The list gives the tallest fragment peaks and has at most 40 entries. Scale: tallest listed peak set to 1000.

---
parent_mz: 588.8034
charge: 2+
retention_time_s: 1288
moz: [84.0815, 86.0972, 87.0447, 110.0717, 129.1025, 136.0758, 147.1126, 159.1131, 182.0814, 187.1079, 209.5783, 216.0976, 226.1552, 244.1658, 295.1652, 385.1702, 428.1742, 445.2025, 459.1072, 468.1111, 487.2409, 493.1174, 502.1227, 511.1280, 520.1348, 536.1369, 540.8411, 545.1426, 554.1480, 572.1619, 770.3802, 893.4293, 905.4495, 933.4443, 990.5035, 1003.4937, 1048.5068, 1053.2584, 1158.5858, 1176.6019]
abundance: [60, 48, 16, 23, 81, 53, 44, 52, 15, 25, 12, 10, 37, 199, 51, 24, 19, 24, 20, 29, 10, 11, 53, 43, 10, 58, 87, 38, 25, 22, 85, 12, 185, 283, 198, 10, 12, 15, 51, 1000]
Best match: SVPRDGASYPK
How sure: 0.90
Modified residues: none
Error: -1.1 ppm
Cleavages seen: 4 of 10
From protein: Microtubule organization protein AKNA (AKNA, Q7Z591)
Protein positions: 961-971
Organism: Homo sapiens
Stretches of unproven order: S1-V2, P3-S8
Peak identities:
1176.6019 → precursor+
933.4443 → b9+
244.1658 → y2+
990.5035 → y9+
905.4495 → a9+
770.3802 → b8+
129.1025 → y1-H2O+
84.0815 → imm. K-NH3
136.0758 → imm. Y
159.1131 → a2+
147.1126 → y1+
226.1552 → y2-H2O+
187.1079 → b2+
216.0976 → int. GAS
487.2409 → y9-NH3++

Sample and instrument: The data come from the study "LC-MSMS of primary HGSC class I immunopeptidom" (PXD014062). Taxonomy: Homo sapiens. The sample: material: ovarian tumor tissue; clinical group: high-grade serous ovarian carcinoma; extract: MHC class I immunoprecipitated peptides (W6/32). No protease was added before measurement. The mass spectrometer used for acquisition was Q Exactive HF.